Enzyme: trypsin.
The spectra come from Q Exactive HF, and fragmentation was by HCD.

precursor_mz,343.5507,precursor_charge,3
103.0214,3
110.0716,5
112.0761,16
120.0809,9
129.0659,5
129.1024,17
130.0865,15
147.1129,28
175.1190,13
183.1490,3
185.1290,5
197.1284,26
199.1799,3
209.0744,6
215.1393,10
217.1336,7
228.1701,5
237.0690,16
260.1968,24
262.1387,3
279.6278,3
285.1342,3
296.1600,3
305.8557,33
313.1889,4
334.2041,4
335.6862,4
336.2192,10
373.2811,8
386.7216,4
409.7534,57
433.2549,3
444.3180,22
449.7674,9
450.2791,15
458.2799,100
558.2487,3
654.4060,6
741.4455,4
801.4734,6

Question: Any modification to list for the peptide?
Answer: No, none to report.

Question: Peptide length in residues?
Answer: 8 residues long.

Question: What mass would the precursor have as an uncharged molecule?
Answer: From (m/z − 1.00728) × 3 we get 1027.630 Da.

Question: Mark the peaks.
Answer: 120.0809 = imm(F); 175.1190 = y1; 183.1490 = a2; 305.8557 = y7^3; 336.2192 = y5^2; 409.7534 = y6^2; 449.7674 = y7-NH3^2; 458.2799 = y7^2; 654.4060 = y5-NH3; 741.4455 = internal-PFQRLV; 801.4734 = y6-NH3

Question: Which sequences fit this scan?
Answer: LPFQRLVR [99%]